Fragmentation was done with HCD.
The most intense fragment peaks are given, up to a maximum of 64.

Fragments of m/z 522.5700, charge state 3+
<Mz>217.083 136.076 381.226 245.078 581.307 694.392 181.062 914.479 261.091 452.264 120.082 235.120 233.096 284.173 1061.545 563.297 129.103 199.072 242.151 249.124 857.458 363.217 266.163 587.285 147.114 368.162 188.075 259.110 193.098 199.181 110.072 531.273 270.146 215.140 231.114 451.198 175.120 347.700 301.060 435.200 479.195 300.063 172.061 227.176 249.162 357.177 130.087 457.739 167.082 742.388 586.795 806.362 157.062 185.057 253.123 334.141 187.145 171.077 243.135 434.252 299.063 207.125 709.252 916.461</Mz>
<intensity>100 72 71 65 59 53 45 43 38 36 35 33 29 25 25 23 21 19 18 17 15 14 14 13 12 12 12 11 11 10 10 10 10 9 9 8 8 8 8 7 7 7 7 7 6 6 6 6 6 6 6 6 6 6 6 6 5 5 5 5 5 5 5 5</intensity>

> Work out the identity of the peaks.
| m/z | ion |
|---|---|
| 110.072 | imm. H |
| 120.082 | imm. F |
| 129.103 | y(1)-H2O |
| 130.087 | y(1)-NH3 |
| 136.076 | imm. Y |
| 147.114 | y(1) |
| 207.125 | internal-PH-CO |
| 215.140 | internal-IE-CO |
| 217.083 | a(2) |
| 233.096 | internal-EM-CO |
| 235.120 | internal-PH |
| 243.135 | internal-IE |
| 245.078 | b(2) |
| 261.091 | internal-EM |
| 266.163 | y(2)-H2O |
| 284.173 | y(2) |
| 334.141 | internal-EFG |
| 347.700 | y(6)(2+) |
| 363.217 | y(3)-H2O |
| 368.162 | internal-FGY |
| 381.226 | y(3) |
| 434.252 | y(4)-H2O |
| 435.200 | internal-EAPH |
| 452.264 | y(4) |
| 457.739 | y(8)(2+) |
| 531.273 | y(9)(2+) |
| 563.297 | y(5)-H2O |
| 581.307 | y(5) |
| 586.795 | y(10)-H2O(2+) |
| 587.285 | y(10)-NH3(2+) |
| 694.392 | y(6) |
| 709.252 | b(6) |
| 857.458 | y(7) |
| 914.479 | y(8) |
| 1061.545 | y(9) |

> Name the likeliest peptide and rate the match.
1) DEMEFGYIEAPHK (99%)

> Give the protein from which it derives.
Protein-arginine deiminase type-1 (PADI1, Q9ULC6), residues 352 to 364.

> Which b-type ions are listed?
b2 and b6.

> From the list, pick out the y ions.
y1, y2, y3, y4, y5, y6, y7, y8 and y9.

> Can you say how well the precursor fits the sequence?
Since the calculated m/z is 522.5695, the error works out to +0.9 ppm.